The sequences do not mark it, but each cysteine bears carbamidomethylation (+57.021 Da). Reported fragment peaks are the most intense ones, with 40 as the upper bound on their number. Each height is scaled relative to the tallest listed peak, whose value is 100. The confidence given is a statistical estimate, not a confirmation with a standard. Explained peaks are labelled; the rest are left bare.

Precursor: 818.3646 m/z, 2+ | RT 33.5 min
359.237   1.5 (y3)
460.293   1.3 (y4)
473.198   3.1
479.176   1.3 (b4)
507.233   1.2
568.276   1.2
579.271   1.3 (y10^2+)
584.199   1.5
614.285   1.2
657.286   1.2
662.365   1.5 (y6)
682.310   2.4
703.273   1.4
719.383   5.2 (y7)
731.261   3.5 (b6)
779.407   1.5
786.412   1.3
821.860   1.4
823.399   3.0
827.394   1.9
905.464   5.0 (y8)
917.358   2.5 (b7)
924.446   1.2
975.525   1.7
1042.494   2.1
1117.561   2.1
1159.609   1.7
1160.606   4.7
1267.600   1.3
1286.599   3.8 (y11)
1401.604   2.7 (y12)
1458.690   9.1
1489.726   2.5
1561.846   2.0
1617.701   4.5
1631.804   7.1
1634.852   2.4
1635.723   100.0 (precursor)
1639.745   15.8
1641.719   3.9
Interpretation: YADEDHWGAMTALR (high)
PTMs: none; Molecular formula: C71H102N20O23S; Monoisotopic mass: 1634.7147 Da; Backbone bonds with an ion: 8 of 13; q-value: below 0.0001; Protein: TonB-dependent receptor (CCNA_01859, A0A0H3C8C8); Position in protein: 325-338

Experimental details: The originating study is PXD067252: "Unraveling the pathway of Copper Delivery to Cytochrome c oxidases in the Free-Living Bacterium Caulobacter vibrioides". Organism: Caulobacter vibrioides NA1000. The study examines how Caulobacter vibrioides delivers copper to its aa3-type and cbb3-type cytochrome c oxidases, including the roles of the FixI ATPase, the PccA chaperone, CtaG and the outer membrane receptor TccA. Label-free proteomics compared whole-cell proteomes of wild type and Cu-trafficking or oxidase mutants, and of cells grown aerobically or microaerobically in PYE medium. Sample conditions: strain: NA1000; material: whole cells. Cleaved with trypsin. Mass spectrometer used: timsTOF Pro.